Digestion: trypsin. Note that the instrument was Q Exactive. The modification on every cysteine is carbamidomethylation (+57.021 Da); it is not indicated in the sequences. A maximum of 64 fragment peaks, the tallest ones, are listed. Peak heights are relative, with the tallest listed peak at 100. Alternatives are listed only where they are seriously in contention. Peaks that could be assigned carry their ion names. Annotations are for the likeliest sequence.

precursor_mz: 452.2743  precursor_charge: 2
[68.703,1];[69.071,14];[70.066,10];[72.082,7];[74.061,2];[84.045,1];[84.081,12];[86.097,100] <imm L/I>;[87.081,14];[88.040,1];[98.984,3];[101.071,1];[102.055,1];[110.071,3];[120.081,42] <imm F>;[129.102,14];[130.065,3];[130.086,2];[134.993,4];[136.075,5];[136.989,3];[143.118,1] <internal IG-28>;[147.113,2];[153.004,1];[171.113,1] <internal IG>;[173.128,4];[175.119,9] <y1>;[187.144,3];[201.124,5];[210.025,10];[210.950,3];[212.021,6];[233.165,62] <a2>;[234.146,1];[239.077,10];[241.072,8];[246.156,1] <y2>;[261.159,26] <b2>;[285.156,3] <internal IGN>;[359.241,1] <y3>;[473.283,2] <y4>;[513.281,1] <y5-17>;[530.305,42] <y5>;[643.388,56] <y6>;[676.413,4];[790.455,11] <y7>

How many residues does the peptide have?
8 residues.

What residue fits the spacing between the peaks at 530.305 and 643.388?
gap=113.083; residue=leucine or isoleucine (L/I); residue mass=113.084

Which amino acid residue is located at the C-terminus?
Arginine, symbol R.

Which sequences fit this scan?
IFIGNLAR, 99%